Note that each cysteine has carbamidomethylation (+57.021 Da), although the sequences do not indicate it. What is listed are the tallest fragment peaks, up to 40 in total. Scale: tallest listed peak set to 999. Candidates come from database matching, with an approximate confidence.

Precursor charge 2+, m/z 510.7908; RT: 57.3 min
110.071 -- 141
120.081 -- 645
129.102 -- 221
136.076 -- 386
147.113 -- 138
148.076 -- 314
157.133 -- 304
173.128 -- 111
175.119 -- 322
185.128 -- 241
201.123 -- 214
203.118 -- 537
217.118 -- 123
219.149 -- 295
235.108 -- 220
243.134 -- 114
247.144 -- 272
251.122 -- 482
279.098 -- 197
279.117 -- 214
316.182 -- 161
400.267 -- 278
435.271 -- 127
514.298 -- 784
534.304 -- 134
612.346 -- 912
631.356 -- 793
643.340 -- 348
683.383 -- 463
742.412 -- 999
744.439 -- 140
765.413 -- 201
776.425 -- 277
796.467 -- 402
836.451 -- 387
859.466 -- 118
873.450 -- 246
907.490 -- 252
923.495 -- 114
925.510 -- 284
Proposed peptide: LAAGFSIVDK
Certainty: 90%
Lower-ranked matches: -
Modified residues: none
Theoretical neutral mass: 1019.5651 Da
Precursor mass error: +1.9 ppm
Observed mass: 1019.567 Da
Order not fixed by the main ion series: G4-D9
Fragment matches: 120.08 -> imm(F), 129.10 -> y1-H2O, 147.11 -> y1, 157.13 -> a2, 185.13 -> b2, 765.41 -> y7, 836.45 -> y8, 907.49 -> y9
Probable co-eluting peptide: FMVEPLER [z=2] - 175.12 -> y1, 279.12 -> b2, 514.30 -> y4, 643.34 -> y5, 742.41 -> y6, 873.45 -> y7

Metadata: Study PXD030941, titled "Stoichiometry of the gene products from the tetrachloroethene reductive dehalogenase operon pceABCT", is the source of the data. The sample was digested using trypsin. The instrument was Orbitrap Exploris 480.